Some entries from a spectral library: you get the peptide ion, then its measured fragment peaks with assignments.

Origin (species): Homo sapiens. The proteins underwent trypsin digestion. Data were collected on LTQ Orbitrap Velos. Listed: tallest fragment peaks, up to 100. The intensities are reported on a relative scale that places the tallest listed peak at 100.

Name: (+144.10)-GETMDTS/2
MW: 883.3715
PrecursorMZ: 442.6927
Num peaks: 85
100.101 3
101.087 5
102.055 7 immonium E
102.479 3
104.053 28 immonium M
106.050 50 y1
110.072 4
112.088 4
122.971 4
130.050 7
132.066 7
132.234 4
143.094 4
144.066 7
145.061 10
145.107 10
149.044 16
157.804 4
161.103 25
164.306 4
165.661 4
167.055 13
167.081 5
168.203 4
171.076 49
171.113 9
174.134 12 a1
175.119 7
179.155 4
185.094 6
188.244 4
189.087 28 y2-H2O
193.614 5
198.133 3
198.406 3
199.070 5 int(DT-H2O)
202.130 25 b1
207.098 17 y2
207.119 6
215.214 4
216.122 12
217.082 19 int(DT)
221.084 33
226.118 25
227.104 17
239.095 32
242.073 6
246.157 6
251.899 6
252.899 11
256.096 4
256.587 4
256.903 4
258.109 10
268.095 5
274.155 6
285.012 8
286.103 5
286.148 5
291.213 6
299.062 12
303.178 28 a2
304.117 7 y3-H2O
331.174 68 b2
355.144 5
382.128 4
388.196 38
395.086 4
399.231 4
404.226 21 a3
407.787 4
414.210 100 b3-H2O
429.088 92
432.221 96 b3
491.239 10
517.259 6
519.237 7
535.270 16 a4
545.258 11
563.263 18 b4
594.795 4
632.267 4
660.771 4
678.288 57 b5
778.489 4
Estimated confidence: near certain

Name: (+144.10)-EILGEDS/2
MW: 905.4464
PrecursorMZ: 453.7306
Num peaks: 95
102.055 10 immonium E
106.050 38 y1
124.039 1
129.066 1
129.102 3
130.050 4
130.086 5
133.043 1
134.045 2
136.076 3
140.034 6
141.066 4
143.045 3
145.108 15 whole tag
147.113 2
157.061 6
159.077 8 int(GE-CO)
161.056 3
163.119 1
168.030 2
170.045 5
171.077 1
171.113 2 int(LG)
175.072 3
175.119 1
180.125 1
181.061 3
183.113 3
184.097 20
185.056 4
186.040 6
186.101 2
187.072 12 int(GE)
199.072 2
199.181 2
201.125 1
202.072 1
203.067 42 y2-H2O
211.108 5
221.077 14 y2
227.067 7 int(ED-H2O)
229.118 2
232.142 3
245.078 2 int(ED)
246.157 34 a1
247.129 13
267.062 1
268.093 3
272.151 1
273.150 2
274.152 100 b1
279.134 6
284.088 3 int(GED-H2O)
291.180 1
291.216 2
296.089 3
302.098 2 int(GED)
303.179 3
314.099 6
331.174 2
341.231 2
347.170 2
348.201 2
353.110 1
359.242 13 a2
369.227 1 b2-H2O
371.120 2
374.212 4
375.187 1
385.232 1
386.256 5
387.237 68 b2
389.129 1 y4-H2O
412.255 2
428.189 1
438.247 3
444.299 1
446.201 68
459.269 2
466.242 2
472.326 10 a3
483.268 1
487.265 2
499.265 13
500.320 17 b3
527.259 3
531.290 3
535.264 1
543.290 2
557.342 18 b4
559.286 14
610.297 2
630.358 1
658.345 2
686.383 2 b5
Estimated confidence: very likely

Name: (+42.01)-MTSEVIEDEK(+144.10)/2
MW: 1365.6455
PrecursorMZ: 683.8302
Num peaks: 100
102.055 9 immonium E
104.053 10 immonium M
119.082 6
120.081 16
127.050 3
130.050 4
136.076 4
143.082 7
145.107 15
146.063 25 a1
152.071 3
153.066 6
161.092 7 int(TS-CO)
171.077 31 int(TS-H2O)
174.058 40 b1
183.113 8
185.165 9 int(VI-CO)
189.087 16 int(TS)
195.077 4
199.072 22 int(SE-H2O)
201.124 6
205.119 3
209.092 3
211.108 2
213.087 18
213.159 3 int(VI)
215.139 4 int(IE-CO)
217.082 27 int(SE)
227.066 3 int(ED-H2O)
228.183 9
229.104 7
230.114 4
231.113 3
241.082 2
243.134 4 int(IE)
245.076 2 int(ED)
246.157 3
246.194 6
247.112 2 a2
254.113 4
256.093 3
257.096 38 b2-H2O
260.137 2
262.086 5
272.125 4
274.188 2 y1-NH3
275.106 35 b2
282.109 7
290.216 2
291.216 100 y1
298.120 2
298.144 2
300.120 38 int(TSE-H2O)
301.200 3
316.129 11
316.159 5
318.130 14 int(TSE)
324.168 2
326.117 83
328.112 4
342.130 3
344.128 41 b3-H2O
354.131 2
358.162 3 int(IED)
359.029 6
362.138 7 b3
399.189 2
402.248 59 y2-H2O
406.187 2
417.198 3 int(TSEV)
420.258 99 y2
422.258 15
427.164 2
429.089 3
444.527 3
455.160 20
459.269 4
473.171 32 b4-H2O
473.285 5
488.248 3
489.225 3
491.181 6 b4
507.236 3
517.274 3 y3-H2O
518.259 2 y3-NH3
535.285 35 y3
546.246 4
564.256 3
572.263 3
582.289 4
590.273 11
608.285 8
646.317 17 y4-H2O
663.325 3
664.328 31 y4
689.343 8
707.352 6
777.411 26 y5
778.405 12
876.481 7 y6
Estimated confidence: near certain

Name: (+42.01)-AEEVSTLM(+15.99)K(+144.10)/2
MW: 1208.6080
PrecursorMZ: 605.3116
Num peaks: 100
102.055 39 immonium E
130.050 7
136.076 9
143.082 2
145.107 15
159.113 3
165.055 3
171.077 3
173.092 5
181.097 4
182.081 7
183.113 6
187.108 5
187.144 4
189.087 3
195.076 3
197.129 3
201.087 4
201.123 9
209.092 6
211.108 2
213.087 5
215.139 2
218.162 3
227.103 6
228.183 9
229.118 2
231.098 8
241.082 43
243.098 55 b2
246.157 6
246.194 5
253.119 13
259.093 69
270.145 5
273.087 36
279.134 44
281.113 10
284.161 7
285.108 3
287.088 2
289.214 3
291.098 51
291.216 100 y1
294.145 4
298.140 5
301.082 21
301.200 4
312.156 4
313.103 4
318.109 16
319.091 5
330.131 3
336.119 31
342.093 3
342.694 2
346.221 4
347.229 3
354.131 2 b3-H2O
356.206 4
362.253 17
372.140 31 b3
374.250 67 y2-CH4SO
378.129 3
388.232 4
396.140 21
402.249 2
404.297 3
405.259 13
409.174 2
413.166 4
429.139 4
438.251 21 y2
441.162 12
447.151 8
449.285 21
454.280 2
459.306 8
471.207 3 b4
487.293 13
487.343 22
493.295 3
504.328 4
536.300 8
551.335 9 y3
564.313 5
588.385 19 y4-CH4SO
615.360 10
639.396 8
651.344 10
652.391 4
657.408 4
675.417 48 y5-CH4SO
684.380 10
699.363 3
702.390 3
703.397 4
739.415 9 y5
764.429 4
774.485 10 y6-CH4SO
Estimated confidence: near certain

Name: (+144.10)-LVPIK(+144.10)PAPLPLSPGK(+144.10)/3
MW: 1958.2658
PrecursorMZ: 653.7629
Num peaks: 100
110.071 29
120.081 23
129.056 4
136.075 10
145.107 42
145.116 14
149.023 59
163.118 36
167.034 14
169.097 8 int(PA)
169.133 5 int(VP-CO)
175.119 23
183.149 23 int(PI-CO)
197.129 6 int(VP)
201.123 4 int(LS)
211.144 19 int(PI)
216.147 4
228.183 10
230.199 13 a1
235.120 4
258.193 44 b1
261.148 5
279.159 55
280.181 10
291.215 71 y1
298.177 12 int(PLS)
301.202 6
316.166 5
323.692 9
329.272 4 a2
348.236 20 y2
357.262 32 b2
371.734 6 y6 2+
378.254 6
388.267 20
392.224 12
402.249 5
405.262 8
414.285 23
420.302 45 b5 2+
440.747 6
443.285 5
445.289 100 y3
454.278 5
454.747 5
455.347 4
476.263 9
483.342 35 int(PIK(+144.10))
490.352 8
503.346 6
503.840 7
504.346 60 b7 2+
511.321 6
514.313 7 y4-H2O
521.215 10
530.875 7
532.321 54 y4
534.296 5
535.802 5
539.240 15
549.800 5
552.864 4
582.413 8 int(VPIK(+144.10))
585.310 6
595.417 16
609.414 26 b9 2+
610.427 5
623.439 4
634.296 9
645.411 11 y5
646.379 9
646.836 4
647.328 6
647.839 7
651.431 28 int(PIK(+144.10)PA)
667.304 6
675.359 4
676.409 4
695.493 7
696.947 8 y11 2+
717.337 22
723.881 5
735.341 12
742.459 70 y6
768.343 8
782.398 19
783.432 9
802.015 25 y13 2+
830.413 11
833.573 8
839.594 8 b5
848.430 10
851.556 5 y14 2+
855.537 4 y7
861.572 14
869.398 11
952.600 21 y8
953.587 6
1120.689 9 y10
1217.815 4 b9
Estimated confidence: near certain